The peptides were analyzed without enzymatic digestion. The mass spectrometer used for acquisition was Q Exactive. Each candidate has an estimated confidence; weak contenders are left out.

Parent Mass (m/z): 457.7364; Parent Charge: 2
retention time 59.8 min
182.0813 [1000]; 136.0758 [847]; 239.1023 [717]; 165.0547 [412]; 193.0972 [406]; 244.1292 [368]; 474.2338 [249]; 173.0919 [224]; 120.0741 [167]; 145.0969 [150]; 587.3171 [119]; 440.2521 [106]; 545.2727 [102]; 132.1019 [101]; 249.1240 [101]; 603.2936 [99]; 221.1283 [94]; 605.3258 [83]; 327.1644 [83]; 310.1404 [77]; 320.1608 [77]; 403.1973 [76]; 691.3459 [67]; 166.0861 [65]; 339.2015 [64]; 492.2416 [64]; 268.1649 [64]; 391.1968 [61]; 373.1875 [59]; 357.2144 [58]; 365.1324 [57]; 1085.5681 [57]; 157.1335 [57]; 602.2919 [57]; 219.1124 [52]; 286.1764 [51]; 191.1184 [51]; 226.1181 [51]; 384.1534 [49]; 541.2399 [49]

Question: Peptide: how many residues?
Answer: The peptide is 9 residues long.

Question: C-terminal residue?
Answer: Tyrosine (Y).

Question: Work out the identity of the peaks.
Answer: y1+ 182.0813 | y2+ 239.1023 | y3+ 310.1404 | b2+ 173.0919 | b3+ 244.1292 | b4+ 357.2144 | b6+ 605.3258 | b3-H2O+ 226.1181 | b4-H2O+ 339.2015 | b5-H2O+ 440.2521 | b6-H2O+ 587.3171 | a2+ 145.0969 | int. FA-CO 191.1184 | int. FA 219.1124 | int. TF-CO 221.1283 | int. TF 249.1240 | int. AIT-H2O 268.1649 | int. AIT 286.1764 | int. TFA 320.1608 | immonium Y 136.0758

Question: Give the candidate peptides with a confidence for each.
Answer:
1. TAAITFAGY	99%